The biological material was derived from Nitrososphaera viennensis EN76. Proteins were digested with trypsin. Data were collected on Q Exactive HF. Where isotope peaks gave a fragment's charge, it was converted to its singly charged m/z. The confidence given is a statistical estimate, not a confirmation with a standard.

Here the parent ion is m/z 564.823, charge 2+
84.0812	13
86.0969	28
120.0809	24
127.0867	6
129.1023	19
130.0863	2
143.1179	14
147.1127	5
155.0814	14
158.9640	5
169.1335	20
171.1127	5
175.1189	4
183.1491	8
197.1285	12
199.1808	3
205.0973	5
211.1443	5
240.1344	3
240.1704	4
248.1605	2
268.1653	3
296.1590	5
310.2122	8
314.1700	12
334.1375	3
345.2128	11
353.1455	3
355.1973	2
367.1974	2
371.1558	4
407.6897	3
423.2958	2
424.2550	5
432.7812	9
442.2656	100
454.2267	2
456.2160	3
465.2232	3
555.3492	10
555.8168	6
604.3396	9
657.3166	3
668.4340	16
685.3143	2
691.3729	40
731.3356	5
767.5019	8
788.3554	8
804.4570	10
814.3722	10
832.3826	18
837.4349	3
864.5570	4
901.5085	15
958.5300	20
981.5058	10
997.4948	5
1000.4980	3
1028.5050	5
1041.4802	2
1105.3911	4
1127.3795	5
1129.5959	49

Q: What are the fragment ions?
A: y1 at 175.1189; y5 at 604.3396; y6 at 691.3729; y7 at 804.4570; y8 at 901.5085; y9 at 958.5300; b2 at 171.1127; a2 at 143.1179; precursor-H2O^2+ at 555.8168; int IGP at 268.1653; int GPIS at 355.1973; immonium L/I at 86.0969

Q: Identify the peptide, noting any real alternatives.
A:
#1 GIGPISINTTR [high, 99%]

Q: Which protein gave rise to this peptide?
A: Copper resistance protein CopC/CopD (NVIE_014310, A0A060HR63), residues 548 to 558.

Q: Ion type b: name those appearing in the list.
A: b2.